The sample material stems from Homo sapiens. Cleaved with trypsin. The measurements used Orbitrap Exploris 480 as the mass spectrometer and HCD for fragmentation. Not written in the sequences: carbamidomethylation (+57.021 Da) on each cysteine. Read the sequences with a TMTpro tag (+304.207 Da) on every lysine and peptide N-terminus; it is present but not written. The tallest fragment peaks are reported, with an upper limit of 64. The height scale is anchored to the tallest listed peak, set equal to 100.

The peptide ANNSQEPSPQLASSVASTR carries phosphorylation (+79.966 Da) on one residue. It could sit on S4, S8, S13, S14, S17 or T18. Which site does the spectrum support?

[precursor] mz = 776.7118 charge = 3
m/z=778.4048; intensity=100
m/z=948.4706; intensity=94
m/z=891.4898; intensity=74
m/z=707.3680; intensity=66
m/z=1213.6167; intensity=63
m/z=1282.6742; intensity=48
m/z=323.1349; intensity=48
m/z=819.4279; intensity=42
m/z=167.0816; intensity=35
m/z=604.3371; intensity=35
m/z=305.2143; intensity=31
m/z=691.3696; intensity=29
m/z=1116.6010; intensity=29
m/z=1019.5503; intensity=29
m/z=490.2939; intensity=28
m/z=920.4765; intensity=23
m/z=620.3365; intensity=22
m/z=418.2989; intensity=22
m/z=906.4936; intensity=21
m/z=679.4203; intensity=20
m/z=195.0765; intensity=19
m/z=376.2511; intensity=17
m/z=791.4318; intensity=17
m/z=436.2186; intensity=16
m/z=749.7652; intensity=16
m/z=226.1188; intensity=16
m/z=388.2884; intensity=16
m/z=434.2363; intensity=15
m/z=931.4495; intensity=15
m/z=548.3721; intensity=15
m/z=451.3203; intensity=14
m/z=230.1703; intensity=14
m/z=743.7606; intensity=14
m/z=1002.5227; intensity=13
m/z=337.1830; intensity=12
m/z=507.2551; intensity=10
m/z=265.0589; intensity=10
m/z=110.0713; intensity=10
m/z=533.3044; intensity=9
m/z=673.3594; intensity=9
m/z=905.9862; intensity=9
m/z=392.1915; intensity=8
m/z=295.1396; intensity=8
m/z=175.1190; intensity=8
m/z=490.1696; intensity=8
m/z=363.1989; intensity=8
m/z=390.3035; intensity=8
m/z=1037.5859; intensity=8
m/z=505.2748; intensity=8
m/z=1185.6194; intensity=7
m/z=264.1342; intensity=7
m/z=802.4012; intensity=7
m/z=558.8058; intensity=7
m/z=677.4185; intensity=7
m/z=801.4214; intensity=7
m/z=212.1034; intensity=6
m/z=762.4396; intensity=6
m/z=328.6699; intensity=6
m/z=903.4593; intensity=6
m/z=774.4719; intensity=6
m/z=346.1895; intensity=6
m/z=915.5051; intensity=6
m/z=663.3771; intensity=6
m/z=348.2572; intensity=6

A fit to b4 at 691.3696, b5 at 819.4279 and b6 at 948.4706 is obtained with S8 and not with S4. Placement on S8 fits y7 at 707.3680, y8 at 778.4048 and y9 at 891.4898; placement on S13 does not. S8 fits y7 at 707.3680, y8 at 778.4048 and y9 at 891.4898; the alternative, S14, fails to. Position of the modification: S8. Written out: ANNSQEPS[Phospho]PQLASSVASTR.

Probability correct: 0.99
Peak annotations: y1 = 175.1190; int PQ = 226.1188; int PS[Phospho] = 265.0589; intact tag = 305.2143; a1 = 348.2572; y3 = 363.1989; b1 = 376.2511; y4 = 434.2363; int PS[Phospho]PQ = 490.1696; b2 = 490.2939; y5 = 533.3044; y11(2+) = 558.8058; b3 = 604.3371; y6 = 620.3365; a4 = 663.3771; b4-H2O = 673.3594; b4 = 691.3696; y7 = 707.3680; y8 = 778.4048; a5 = 791.4318; b5-H2O = 801.4214; b5-NH3 = 802.4012; b5 = 819.4279; y9 = 891.4898; a6 = 920.4765; b6-NH3 = 931.4495; b6 = 948.4706; y10-NH3 = 1002.5227; y10 = 1019.5503; y11 = 1116.6010; y12-H3PO4 = 1185.6194; y13-H3PO4 = 1282.6742